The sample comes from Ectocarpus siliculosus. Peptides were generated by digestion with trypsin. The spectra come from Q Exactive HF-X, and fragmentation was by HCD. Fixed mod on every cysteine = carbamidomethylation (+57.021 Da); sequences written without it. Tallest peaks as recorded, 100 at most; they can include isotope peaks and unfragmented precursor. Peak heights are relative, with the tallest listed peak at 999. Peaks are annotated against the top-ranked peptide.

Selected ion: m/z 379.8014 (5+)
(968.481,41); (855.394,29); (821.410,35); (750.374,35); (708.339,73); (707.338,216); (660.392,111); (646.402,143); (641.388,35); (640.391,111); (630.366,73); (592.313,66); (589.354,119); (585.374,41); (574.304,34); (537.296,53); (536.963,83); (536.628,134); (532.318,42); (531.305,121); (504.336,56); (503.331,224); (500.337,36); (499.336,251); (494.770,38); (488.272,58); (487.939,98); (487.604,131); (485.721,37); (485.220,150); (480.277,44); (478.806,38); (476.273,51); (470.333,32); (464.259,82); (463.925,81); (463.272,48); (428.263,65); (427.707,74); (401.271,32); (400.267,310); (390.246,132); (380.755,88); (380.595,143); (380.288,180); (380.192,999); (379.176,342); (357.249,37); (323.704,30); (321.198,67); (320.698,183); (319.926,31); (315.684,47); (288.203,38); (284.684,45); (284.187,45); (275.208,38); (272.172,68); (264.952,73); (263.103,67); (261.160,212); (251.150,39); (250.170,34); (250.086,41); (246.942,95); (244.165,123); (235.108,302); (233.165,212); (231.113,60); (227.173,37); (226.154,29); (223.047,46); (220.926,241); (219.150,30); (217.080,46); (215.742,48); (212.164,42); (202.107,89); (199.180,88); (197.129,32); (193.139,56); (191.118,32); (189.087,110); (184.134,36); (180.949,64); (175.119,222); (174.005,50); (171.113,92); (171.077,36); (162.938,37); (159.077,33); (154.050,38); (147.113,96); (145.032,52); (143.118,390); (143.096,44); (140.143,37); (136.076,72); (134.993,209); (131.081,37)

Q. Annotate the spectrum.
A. 175.119 is y1, 390.246 is y3, 503.331 is y4, 640.391 is y5, 320.698 is y5²⁺, 463.925 is y11³⁺, 487.604 is y12³⁺, 536.628 is y13³⁺, 159.077 is b2, 131.081 is a2, 136.076 is imm. Y, 321.198 is y5²⁺+i, 464.259 is y11³⁺+i, 487.939 is y12³⁺+i, 488.272 is y12³⁺+2i, 504.336 is y4+i, 536.963 is y13³⁺+i, 537.296 is y13³⁺+2i

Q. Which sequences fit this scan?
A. ASEFATRDYTIHLSKR [very strong, 99%]

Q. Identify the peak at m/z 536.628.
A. The ion y13³⁺ accounts for m/z 536.628: the last 13 residues (FATRDYTIHLSKR), charge 3+.